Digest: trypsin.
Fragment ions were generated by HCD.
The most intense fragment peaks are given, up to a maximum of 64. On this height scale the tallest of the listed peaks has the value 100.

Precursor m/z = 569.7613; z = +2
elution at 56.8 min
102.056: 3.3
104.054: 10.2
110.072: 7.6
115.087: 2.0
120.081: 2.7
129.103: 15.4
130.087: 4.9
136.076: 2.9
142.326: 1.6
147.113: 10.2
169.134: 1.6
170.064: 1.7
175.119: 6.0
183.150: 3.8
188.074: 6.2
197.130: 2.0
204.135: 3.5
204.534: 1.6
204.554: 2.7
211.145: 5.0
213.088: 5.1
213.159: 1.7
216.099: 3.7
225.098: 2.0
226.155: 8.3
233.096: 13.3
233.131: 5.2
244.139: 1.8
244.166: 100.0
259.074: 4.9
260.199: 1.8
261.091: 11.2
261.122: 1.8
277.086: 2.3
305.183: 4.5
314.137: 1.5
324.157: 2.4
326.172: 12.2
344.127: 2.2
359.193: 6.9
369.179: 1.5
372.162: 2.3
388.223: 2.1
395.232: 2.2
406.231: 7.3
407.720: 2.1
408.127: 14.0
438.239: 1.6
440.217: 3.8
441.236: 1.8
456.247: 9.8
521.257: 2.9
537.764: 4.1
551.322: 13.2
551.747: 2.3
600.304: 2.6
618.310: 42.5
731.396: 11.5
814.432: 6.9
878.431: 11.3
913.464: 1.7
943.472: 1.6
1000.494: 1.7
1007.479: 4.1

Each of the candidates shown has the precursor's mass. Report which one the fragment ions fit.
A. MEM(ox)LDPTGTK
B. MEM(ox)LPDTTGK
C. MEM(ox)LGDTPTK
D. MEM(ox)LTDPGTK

Choice B, MEM(ox)LPDTTGK. The number of matched b and y ions is 9 for A, 11 for B, 7 for C and 8 for D.

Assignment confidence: 99%
Peak identities:
- 102.056: E immonium
- 104.054: M immonium
- 129.103: y1-H2O
- 130.087: y1-NH3
- 147.113: y1
- 204.135: y2
- 233.096: a2
- 261.091: b2
- 305.183: y3
- 314.137: PDT internal
- 326.172: LPD internal
- 344.127: b3-CH4SO
- 388.223: y4-H2O
- 406.231: y4
- 408.127: b3
- 521.257: y5
- 537.764: precursor-CH4SO^2
- 600.304: y6-H2O
- 618.310: y6
- 731.396: y7
- 814.432: y8-CH4SO
- 878.431: y8
- 943.472: y9-CH4SO
- 1007.479: y9